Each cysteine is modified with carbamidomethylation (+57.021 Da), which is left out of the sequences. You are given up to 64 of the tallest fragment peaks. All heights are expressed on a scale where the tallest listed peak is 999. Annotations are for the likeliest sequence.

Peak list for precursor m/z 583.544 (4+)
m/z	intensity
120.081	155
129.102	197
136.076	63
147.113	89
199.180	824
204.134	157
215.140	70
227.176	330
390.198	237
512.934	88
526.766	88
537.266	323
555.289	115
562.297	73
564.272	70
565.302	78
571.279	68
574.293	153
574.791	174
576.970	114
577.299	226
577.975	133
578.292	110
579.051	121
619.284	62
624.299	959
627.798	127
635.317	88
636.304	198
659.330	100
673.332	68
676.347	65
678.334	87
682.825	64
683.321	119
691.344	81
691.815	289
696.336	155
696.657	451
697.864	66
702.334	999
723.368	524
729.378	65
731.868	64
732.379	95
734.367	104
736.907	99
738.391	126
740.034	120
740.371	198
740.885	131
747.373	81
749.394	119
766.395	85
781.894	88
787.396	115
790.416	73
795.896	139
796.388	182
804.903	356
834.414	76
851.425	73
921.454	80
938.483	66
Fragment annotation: {"y1": 147.113, "y2": 204.134, "y4": 390.198, "y5": 537.266, "y6": 624.299, "y7": 723.368, "y8": 851.425, "y19(3+)": 673.332, "y20(3+)": 702.334, "y21(3+)": 740.034, "b2": 227.176, "b15(2+)": 804.903, "y1-H2O": 129.102, "b14-H2O(2+)": 731.868, "b15-H2O(2+)": 795.896, "b15-NH3(2+)": 796.388, "a2": 199.180, "Imm-F": 120.081, "y21(3+) isotope": 740.371}
What it could be:
1. LISGSNHLKVNDDSQVSFGEGK (prob. 90%)
Modified residues: none; Theoretical neutral mass: 2330.1503 Da; Bonds covered: 10 of 21; Measured neutral mass: 2330.147 Da

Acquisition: The sample: run type: standard. Frag. method: HCD. Source: synthetic peptides.